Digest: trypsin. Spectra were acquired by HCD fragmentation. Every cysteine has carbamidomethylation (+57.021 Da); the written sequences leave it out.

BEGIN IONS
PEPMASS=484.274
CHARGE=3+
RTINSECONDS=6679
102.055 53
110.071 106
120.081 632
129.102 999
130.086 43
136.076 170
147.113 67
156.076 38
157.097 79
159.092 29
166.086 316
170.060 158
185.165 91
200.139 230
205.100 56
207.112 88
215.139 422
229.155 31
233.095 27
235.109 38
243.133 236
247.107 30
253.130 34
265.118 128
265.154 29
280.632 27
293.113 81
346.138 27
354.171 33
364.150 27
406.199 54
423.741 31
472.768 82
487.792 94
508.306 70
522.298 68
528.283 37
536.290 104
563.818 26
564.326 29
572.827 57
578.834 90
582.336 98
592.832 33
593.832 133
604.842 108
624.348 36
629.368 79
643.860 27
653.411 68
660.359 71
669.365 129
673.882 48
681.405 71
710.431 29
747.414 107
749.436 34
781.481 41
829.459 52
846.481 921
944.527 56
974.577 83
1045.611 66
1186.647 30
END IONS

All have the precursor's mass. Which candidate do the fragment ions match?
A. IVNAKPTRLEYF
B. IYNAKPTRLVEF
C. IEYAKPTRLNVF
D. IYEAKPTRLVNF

The peptide is IEYAKPTRLNVF (C). In terms of matched b and y ions, the counts are 2 for A, 4 for B, 14 for C and 9 for D.

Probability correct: 0.99
Ion assignments: 166.086 -> y1 | 265.154 -> y2 | 749.436 -> y6 | 846.481 -> y7 | 423.741 -> y7 2+ | 974.577 -> y8 | 487.792 -> y8 2+ | 1045.611 -> y9 | 604.842 -> y10 2+ | 669.365 -> y11 2+ | 243.133 -> b2 | 406.199 -> b3 | 1186.647 -> b10 | 593.832 -> b10 2+ | 829.459 -> y7-NH3 | 660.359 -> y11-H2O 2+ | 215.139 -> a2 | 200.139 -> int(AK) | 207.112 -> int(YA-CO) | 235.109 -> int(YA) | 265.118 -> int(EY-CO) | 293.113 -> int(EY) | 346.138 -> int(EYA-H2O) | 364.150 -> int(EYA) | 582.336 -> int(PTRLN) | 681.405 -> int(PTRLNV) | 102.055 -> imm(E) | 120.081 -> imm(F) | 136.076 -> imm(Y)